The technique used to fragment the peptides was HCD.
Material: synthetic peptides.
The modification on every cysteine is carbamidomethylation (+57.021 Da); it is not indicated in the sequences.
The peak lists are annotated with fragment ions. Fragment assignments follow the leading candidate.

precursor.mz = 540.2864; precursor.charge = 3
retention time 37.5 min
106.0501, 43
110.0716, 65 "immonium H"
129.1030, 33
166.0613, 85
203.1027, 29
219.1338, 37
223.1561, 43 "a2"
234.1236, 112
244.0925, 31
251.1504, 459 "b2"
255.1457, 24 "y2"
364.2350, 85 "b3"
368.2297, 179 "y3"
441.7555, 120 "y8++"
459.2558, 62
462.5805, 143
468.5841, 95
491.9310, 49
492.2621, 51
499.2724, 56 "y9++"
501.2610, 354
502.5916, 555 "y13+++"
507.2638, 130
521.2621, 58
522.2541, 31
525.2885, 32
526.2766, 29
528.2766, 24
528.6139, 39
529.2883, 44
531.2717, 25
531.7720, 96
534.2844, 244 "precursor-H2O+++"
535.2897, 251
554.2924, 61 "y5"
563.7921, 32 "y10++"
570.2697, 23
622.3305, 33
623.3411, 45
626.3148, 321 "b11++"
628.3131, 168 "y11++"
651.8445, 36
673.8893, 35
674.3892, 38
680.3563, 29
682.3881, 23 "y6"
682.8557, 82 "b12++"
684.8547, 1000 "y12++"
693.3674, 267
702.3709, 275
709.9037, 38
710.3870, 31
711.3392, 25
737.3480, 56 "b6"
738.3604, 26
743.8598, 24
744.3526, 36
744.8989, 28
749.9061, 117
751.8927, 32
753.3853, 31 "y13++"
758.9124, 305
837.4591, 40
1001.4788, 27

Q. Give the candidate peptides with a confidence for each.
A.
1. IHIEEDSLKADLHV (0.99)